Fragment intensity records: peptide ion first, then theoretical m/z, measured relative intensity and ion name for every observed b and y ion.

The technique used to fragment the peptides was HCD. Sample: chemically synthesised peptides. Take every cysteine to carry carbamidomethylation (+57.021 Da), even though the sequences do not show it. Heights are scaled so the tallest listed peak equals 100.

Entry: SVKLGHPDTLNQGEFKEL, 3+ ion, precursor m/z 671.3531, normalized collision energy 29
1) Mz = 132.102 abundance = 23 ann = y1
2) Mz = 187.108 abundance = 53 ann = b2
3) Mz = 261.145 abundance = 15 ann = y2
4) Mz = 311.687 abundance = 12 ann = b6²⁺
5) Mz = 315.203 abundance = 8 ann = b3
6) Mz = 389.239 abundance = 54 ann = y3
7) Mz = 417.727 abundance = 43 ann = b8²⁺
8) Mz = 425.719 abundance = 4 ann = y7²⁺
9) Mz = 428.287 abundance = 21 ann = b4
10) Mz = 468.251 abundance = 28 ann = b9²⁺
11) Mz = 482.740 abundance = 4 ann = y8²⁺
12) Mz = 485.308 abundance = 7 ann = b5
13) Mz = 524.793 abundance = 21 ann = b10²⁺
14) Mz = 536.308 abundance = 36 ann = y4
15) Mz = 581.814 abundance = 32 ann = b11²⁺
16) Mz = 622.367 abundance = 100 ann = b6
17) Mz = 645.844 abundance = 35 ann = b12²⁺
18) Mz = 665.350 abundance = 23 ann = y5
19) Mz = 674.354 abundance = 22 ann = b13²⁺
20) Mz = 695.846 abundance = 35 ann = y12²⁺
21) Mz = 722.372 abundance = 47 ann = y6
22) Mz = 738.876 abundance = 46 ann = b14²⁺
23) Mz = 764.376 abundance = 4 ann = y13²⁺
24) Mz = 792.886 abundance = 13 ann = y14²⁺
25) Mz = 812.410 abundance = 23 ann = b15²⁺
26) Mz = 849.428 abundance = 23 ann = y15²⁺
27) Mz = 850.430 abundance = 20 ann = y7
28) Mz = 876.457 abundance = 8 ann = b16²⁺
29) Mz = 913.476 abundance = 53 ann = y16²⁺
30) Mz = 935.495 abundance = 7 ann = b9
31) Mz = 940.979 abundance = 5 ann = b17²⁺
32) Mz = 964.473 abundance = 31 ann = y8
33) Mz = 1048.579 abundance = 16 ann = b10
34) Mz = 1077.557 abundance = 9 ann = y9
35) Mz = 1162.621 abundance = 17 ann = b11
36) Mz = 1178.605 abundance = 12 ann = y10
37) Mz = 1390.685 abundance = 20 ann = y12
38) Mz = 1476.744 abundance = 4 ann = b14

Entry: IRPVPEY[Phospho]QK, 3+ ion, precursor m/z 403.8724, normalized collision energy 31
1) Mz = 147.113 abundance = 9 ann = y1
2) Mz = 233.660 abundance = 1 ann = b4²⁺
3) Mz = 270.192 abundance = 24 ann = b2
4) Mz = 275.171 abundance = 5 ann = y2
5) Mz = 282.187 abundance = 3 ann = b5²⁺
6) Mz = 367.245 abundance = 8 ann = b3
7) Mz = 372.652 abundance = 37 ann = y5²⁺
8) Mz = 466.314 abundance = 100 ann = b4
9) Mz = 518.201 abundance = 35 ann = y3
10) Mz = 548.763 abundance = 2 ann = y8²⁺
11) Mz = 647.244 abundance = 26 ann = y4
12) Mz = 692.409 abundance = 4 ann = b6
13) Mz = 744.296 abundance = 32 ann = y5

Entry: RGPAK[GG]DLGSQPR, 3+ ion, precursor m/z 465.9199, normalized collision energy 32
1) Mz = 175.119 abundance = 2 ann = y1
2) Mz = 214.130 abundance = 3 ann = b2
3) Mz = 272.172 abundance = 10 ann = y2
4) Mz = 312.682 abundance = 4 ann = b5²⁺
5) Mz = 370.196 abundance = 4 ann = b6²⁺
6) Mz = 382.220 abundance = 22 ann = b4
7) Mz = 426.738 abundance = 2 ann = b7²⁺
8) Mz = 487.262 abundance = 18 ann = y4
9) Mz = 544.284 abundance = 100 ann = y5
10) Mz = 624.358 abundance = 8 ann = b5
11) Mz = 657.368 abundance = 31 ann = y6
12) Mz = 739.385 abundance = 15 ann = b6
13) Mz = 772.395 abundance = 29 ann = y7

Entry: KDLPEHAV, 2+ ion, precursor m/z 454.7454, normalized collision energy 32
1) Mz = 118.086 abundance = 18 ann = y1
2) Mz = 189.123 abundance = 25 ann = y2
3) Mz = 244.129 abundance = 22 ann = b2
4) Mz = 326.182 abundance = 65 ann = y3
5) Mz = 357.213 abundance = 21 ann = b3
6) Mz = 360.687 abundance = 100 ann = b6²⁺
7) Mz = 455.225 abundance = 61 ann = y4
8) Mz = 552.278 abundance = 91 ann = y5
9) Mz = 583.309 abundance = 55 ann = b5
10) Mz = 665.362 abundance = 36 ann = y6
11) Mz = 780.389 abundance = 27 ann = y7

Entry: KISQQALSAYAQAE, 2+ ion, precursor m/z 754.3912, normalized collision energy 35
1) Mz = 148.060 abundance = 68 ann = y1
2) Mz = 219.098 abundance = 58 ann = y2
3) Mz = 242.186 abundance = 9 ann = b2
4) Mz = 347.156 abundance = 13 ann = y3
5) Mz = 385.232 abundance = 7 ann = b7²⁺
6) Mz = 418.193 abundance = 6 ann = y4
7) Mz = 428.748 abundance = 10 ann = b8²⁺
8) Mz = 457.277 abundance = 3 ann = b4
9) Mz = 464.267 abundance = 5 ann = b9²⁺
10) Mz = 545.798 abundance = 7 ann = b10²⁺
11) Mz = 585.336 abundance = 12 ann = b5
12) Mz = 656.373 abundance = 30 ann = b6
13) Mz = 680.865 abundance = 6 ann = b13²⁺
14) Mz = 769.457 abundance = 31 ann = b7
15) Mz = 856.489 abundance = 21 ann = b8
16) Mz = 927.526 abundance = 100 ann = b9
17) Mz = 1090.589 abundance = 31 ann = b10
18) Mz = 1161.626 abundance = 22 ann = b11
19) Mz = 1289.685 abundance = 5 ann = b12

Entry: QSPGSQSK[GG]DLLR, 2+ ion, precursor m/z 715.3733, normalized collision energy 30
1) Mz = 175.119 abundance = 5 ann = y1
2) Mz = 216.098 abundance = 6 ann = b2
3) Mz = 288.203 abundance = 3 ann = y2
4) Mz = 370.172 abundance = 3 ann = b4
5) Mz = 401.287 abundance = 5 ann = y3
6) Mz = 457.204 abundance = 1 ann = b5
7) Mz = 516.314 abundance = 4 ann = y4
8) Mz = 530.791 abundance = 2 ann = y8²⁺
9) Mz = 559.302 abundance = 2 ann = y9²⁺
10) Mz = 607.828 abundance = 100 ann = y10²⁺
11) Mz = 651.344 abundance = 6 ann = y11²⁺
12) Mz = 758.452 abundance = 4 ann = y5
13) Mz = 845.484 abundance = 14 ann = y6
14) Mz = 973.543 abundance = 6 ann = y7
15) Mz = 1060.575 abundance = 4 ann = y8
16) Mz = 1117.596 abundance = 7 ann = y9
17) Mz = 1214.649 abundance = 22 ann = y10